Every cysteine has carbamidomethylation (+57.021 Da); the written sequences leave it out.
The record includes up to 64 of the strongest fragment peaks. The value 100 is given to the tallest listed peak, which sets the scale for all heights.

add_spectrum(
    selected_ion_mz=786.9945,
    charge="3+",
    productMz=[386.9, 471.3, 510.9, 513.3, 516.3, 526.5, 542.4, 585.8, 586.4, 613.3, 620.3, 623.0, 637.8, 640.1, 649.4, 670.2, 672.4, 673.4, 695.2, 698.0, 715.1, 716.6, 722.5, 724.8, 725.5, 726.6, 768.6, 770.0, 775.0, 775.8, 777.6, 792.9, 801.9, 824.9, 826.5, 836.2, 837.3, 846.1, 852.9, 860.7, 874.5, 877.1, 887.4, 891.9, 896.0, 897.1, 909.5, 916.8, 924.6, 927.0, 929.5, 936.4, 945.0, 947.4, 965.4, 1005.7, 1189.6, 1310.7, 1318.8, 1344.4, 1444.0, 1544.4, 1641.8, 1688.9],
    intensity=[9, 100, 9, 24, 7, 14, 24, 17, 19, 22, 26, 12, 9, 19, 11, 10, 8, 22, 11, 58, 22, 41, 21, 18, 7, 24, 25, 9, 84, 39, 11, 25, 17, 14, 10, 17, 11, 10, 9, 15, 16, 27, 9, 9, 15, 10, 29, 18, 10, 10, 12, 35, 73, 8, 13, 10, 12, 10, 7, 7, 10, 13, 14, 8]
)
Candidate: IS[+79.9663]EGGNGGAAAGS[+79.9663]PSGTASGAAPAQR
Confidence: probable
Modifications: phosphorylation on S2 and phosphorylation on S13
Elemental formula: C87H145N31O42P2
Calculated monoisotopic mass: 2357.9639 Da
Explained intensity: 41%
Backbone bonds with an ion: 9 of 25
Ion assignments:
471.3 → y4
542.4 → y5
585.8 → y13++
613.3 → y6
620.3 → b6-H2O or y14-H3PO4++
670.2 → y7
695.2 → b7
698.0 → y15++
725.5 → b9-H3PO4
792.9 → b18-H2O++
801.9 → b18++
824.9 → b20-H3PO4++
860.7 → b21-H3PO4++
896.0 → b22-H3PO4++
909.5 → b21++ or y21-H2O++
924.6 → b12-H3PO4
929.5 → y10
945.0 → b22++
965.4 → b11
1189.6 → b13

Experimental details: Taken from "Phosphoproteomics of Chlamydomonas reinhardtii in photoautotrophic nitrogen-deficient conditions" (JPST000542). Phosphopeptide-enriched digests of Chlamydomonas cells analysed by LC-MS/MS on an LTQ Orbitrap. The sample: organism: Chlamydomonas reinhardtii; material: cells; genotype: tar1-1 mutant; medium: photoautotrophic, nitrogen-deficient, air with 5% CO2. The protein sample was treated with trypsin for digestion. Run on LTQ Orbitrap. MS2 resolution: low (0.5 m/z tolerance).